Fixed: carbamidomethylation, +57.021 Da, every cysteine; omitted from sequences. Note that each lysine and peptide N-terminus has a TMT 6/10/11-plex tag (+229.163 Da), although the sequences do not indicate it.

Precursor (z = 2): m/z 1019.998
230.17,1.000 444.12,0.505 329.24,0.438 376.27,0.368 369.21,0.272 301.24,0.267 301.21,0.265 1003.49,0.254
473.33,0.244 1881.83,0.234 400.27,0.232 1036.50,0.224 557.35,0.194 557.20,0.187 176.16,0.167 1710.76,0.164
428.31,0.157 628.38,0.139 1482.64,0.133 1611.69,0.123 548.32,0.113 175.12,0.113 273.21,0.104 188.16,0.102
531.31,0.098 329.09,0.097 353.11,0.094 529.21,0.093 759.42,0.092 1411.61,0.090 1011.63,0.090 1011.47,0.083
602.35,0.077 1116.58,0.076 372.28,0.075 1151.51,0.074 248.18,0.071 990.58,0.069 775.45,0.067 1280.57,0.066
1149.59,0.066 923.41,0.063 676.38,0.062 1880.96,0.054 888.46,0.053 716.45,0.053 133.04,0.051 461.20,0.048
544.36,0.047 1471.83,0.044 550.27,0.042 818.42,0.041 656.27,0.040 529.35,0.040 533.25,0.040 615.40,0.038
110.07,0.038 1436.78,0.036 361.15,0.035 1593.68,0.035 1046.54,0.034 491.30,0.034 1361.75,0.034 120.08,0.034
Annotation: y1 +R (175.12); y4 +NNF (550.27); y7 +CNV (923.41); y8 +I (1036.50); y10 +ED (1280.57); y11 +M (1411.61); y12 +A (1482.64); y13 +E (1611.69); y14 +V (1710.76); b1 +V (329.24); b2 +V (428.31); b3 +E (557.35); b4 +A (628.38); b5 +M (759.42); b6 +E (888.46); b7 +D (1003.49); b8 +I (1116.58); y4-NH3 (533.25); y13-H2O (1593.68); a1 (301.24); a3 (529.35); parent-NH3++ (1011.47); immonium F (120.08); immonium C(cam) (133.04); cleaved tag (230.17)
Best match: VVEAMEDICNVNNFR
Estimated confidence: near certain
Monoisotopic mass: 2037.9815 Da; Explained intensity: 47%; Backbone bonds with an ion: 10 of 14; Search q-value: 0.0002; From protein: Saposin B-type domain-containing protein (NEMVEDRAFT_v1g238751, A7RJI4); Organism: Nematostella vectensis; Neutral mass: 2037.981 Da

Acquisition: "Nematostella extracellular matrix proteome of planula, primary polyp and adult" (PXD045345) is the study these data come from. Derived from Nematostella vectensis. Recorded for this sample: material: decellularized mesoglea (extracellular matrix). Proteins were proteolysed with trypsin. Instrument of acquisition: Q Exactive.